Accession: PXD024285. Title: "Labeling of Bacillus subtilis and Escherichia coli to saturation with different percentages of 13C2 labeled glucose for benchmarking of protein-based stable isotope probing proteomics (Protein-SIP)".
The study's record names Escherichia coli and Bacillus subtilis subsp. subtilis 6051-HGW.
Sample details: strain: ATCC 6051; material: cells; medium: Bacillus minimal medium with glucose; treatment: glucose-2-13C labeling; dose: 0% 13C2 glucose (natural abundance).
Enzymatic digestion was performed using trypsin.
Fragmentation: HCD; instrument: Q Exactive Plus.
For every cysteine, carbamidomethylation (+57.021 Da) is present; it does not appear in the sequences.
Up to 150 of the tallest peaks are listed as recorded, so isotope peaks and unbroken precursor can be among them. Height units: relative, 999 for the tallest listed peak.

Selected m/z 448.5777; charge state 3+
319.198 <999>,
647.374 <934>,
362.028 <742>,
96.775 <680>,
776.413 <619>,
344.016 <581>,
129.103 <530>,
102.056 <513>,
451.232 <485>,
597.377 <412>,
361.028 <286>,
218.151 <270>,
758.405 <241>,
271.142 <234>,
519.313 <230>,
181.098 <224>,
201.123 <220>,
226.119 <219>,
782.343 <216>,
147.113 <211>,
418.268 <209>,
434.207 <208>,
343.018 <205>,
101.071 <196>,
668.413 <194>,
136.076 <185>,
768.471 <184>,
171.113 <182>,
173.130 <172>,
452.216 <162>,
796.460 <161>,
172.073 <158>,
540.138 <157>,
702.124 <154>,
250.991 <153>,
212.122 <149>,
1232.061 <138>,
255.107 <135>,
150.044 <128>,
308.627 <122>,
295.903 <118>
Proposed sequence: VGNPTVEGATVTAK
Reliability: 0.99
Elemental formula: C57H98N16O21 | Theoretical neutral mass: 1342.7092 Da | Mass error: +1.5 ppm | Matched intensity: 49% | Bond coverage: 8 of 13 | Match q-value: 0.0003 | Protein: Large ribosomal subunit protein bL21 (rplU, P26908) | Location: 48-61 | Taxon: Bacillus subtilis
Interpreted peaks:
  147.113 y(1)+
  218.151 y(2)+
  319.198 y(3)+
  418.268 y(4)+
  519.313 y(5)+
  647.374 y(7)+
  776.413 y(8)+
  271.142 b(3)+
  201.123 y(2)-NH3+
  758.405 y(8)-H2O+
  451.232 b(5)-H2O+
  452.216 b(5)-NH3+
  129.103 a(2)+
  172.073 internal GN
  102.056 imm(E)